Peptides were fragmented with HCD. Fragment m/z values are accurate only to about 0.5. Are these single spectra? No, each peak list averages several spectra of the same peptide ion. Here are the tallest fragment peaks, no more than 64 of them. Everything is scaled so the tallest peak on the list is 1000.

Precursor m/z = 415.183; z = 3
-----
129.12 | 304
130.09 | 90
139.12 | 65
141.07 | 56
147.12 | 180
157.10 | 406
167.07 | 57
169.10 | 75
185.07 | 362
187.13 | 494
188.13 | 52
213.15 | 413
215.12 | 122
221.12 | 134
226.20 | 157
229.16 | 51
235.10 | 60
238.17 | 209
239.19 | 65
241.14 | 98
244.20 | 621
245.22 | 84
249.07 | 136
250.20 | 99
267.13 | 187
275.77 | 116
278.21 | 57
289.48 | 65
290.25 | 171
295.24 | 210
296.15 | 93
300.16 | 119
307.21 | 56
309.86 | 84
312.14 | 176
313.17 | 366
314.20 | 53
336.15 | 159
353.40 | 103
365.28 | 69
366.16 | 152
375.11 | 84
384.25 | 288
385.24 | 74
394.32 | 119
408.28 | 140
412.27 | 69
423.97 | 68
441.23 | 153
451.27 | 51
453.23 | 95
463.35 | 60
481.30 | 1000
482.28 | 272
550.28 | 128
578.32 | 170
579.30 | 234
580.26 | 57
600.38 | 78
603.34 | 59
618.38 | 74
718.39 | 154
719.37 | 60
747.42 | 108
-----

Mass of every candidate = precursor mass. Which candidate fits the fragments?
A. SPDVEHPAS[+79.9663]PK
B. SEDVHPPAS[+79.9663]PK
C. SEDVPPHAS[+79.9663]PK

Option A, SPDVEHPAS[+79.9663]PK. Compare the matched b and y ions: 9 for A, 7 for B and 6 for C.

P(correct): 98%
Fragment matches:
y_1: 147.12
y_2: 244.20
y_4: 482.28
y_5: 579.30
y_5²⁺: 290.25
b_2: 185.07
b_3: 300.16
y_1-H2O: 129.12
y_2-H2O: 226.20
y_3-H3PO4: 313.17
y_4-H3PO4: 384.25
y_5-H3PO4²⁺: 241.14
y_6-H3PO4: 618.38
y_7-H3PO4: 747.42
y_8-H3PO4²⁺: 423.97
b_2-H2O: 167.07
b_8-H2O²⁺: 408.28
a_2: 157.10
y_9-H3PO4²⁺ or y_5-H3PO4: 481.30
y_4-H3PO4 13C: 385.24
y_5 13C: 580.26